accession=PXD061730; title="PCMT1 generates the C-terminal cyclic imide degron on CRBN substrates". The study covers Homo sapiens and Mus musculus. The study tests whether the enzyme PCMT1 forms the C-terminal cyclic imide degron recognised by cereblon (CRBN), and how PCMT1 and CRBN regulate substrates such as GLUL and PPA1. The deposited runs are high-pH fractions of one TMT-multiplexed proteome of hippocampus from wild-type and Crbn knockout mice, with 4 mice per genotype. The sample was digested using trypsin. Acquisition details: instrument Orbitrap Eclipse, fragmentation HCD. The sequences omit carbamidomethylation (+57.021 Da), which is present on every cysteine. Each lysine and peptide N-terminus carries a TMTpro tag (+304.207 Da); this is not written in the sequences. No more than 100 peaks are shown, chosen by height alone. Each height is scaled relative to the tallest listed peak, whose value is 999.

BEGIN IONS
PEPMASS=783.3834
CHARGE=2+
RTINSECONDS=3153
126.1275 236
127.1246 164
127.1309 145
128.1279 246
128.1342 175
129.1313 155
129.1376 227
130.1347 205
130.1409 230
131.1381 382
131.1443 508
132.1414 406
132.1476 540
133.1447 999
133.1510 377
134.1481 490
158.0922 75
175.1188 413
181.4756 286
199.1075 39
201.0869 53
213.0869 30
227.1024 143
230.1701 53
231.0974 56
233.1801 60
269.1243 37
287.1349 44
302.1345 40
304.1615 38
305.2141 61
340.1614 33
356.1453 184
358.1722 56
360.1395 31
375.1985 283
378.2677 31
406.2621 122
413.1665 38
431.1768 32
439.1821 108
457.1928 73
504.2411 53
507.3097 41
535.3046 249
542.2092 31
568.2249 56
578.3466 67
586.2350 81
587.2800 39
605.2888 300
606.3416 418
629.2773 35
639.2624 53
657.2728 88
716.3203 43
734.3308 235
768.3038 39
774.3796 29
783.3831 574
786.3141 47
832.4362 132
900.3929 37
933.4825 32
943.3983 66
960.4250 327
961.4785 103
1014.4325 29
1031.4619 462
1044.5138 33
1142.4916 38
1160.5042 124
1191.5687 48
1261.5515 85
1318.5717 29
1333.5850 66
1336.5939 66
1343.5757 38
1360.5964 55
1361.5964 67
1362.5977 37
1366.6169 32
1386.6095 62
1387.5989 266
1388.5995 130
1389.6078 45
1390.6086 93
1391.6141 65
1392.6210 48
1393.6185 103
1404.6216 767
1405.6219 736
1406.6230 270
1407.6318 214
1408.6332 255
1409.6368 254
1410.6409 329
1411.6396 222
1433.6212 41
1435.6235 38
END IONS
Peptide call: TEAPEETEAER 99%
Formula: C58[13C]7H105N15[15N]2O27 | Explained intensity: 67% | Bond coverage: 9 of 10 | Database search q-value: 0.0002 | Neutral mass: 1564.752 Da | Order taken from the database: P4-E5
Labelled peaks: 126.13: tag reporter, 127.12: tag reporter, 127.13: tag reporter, 128.13: tag reporter, 128.13: tag reporter, 129.13: tag reporter, 129.14: tag reporter, 130.13: tag reporter, 130.14: tag reporter, 131.14: tag reporter, 131.14: tag reporter, 132.14: tag reporter, 132.15: tag reporter, 133.14: tag reporter, 133.15: tag reporter, 134.15: tag reporter, 158.09: y1-NH3, 175.12: y1, 199.11: int PE-CO, 201.09: int EA, 213.09: int ET-H2O, 227.10: int PE, 231.10: int ET, 287.13: y2-NH3, 302.13: int TEA, 304.16: y2, 305.21: intact tag, 356.15: int PEE, 358.17: y3-NH3, 360.14: int EET, 375.20: y3, 378.27: a1, 406.26: b1, 431.18: int ETEA, 457.19: int PEET, 504.24: y4, 507.31: a2, 535.30: b2, 578.35: a3, 586.24: int PEETE, 587.28: y5-H2O, 605.29: y5, 606.34: b3, 657.27: int PEETEA, 716.32: y6-H2O, 734.33: y6, 774.38: precursor-H2O++, 783.38: precursor++, 832.44: b5, 933.48: a6, 943.40: y8-NH3, 960.43: y8, 961.48: b6, 1014.43: y9-NH3, 1031.46: y9, 1044.51: b7-H2O, 1142.49: y10-H2O, 1160.50: y10, 1191.57: b8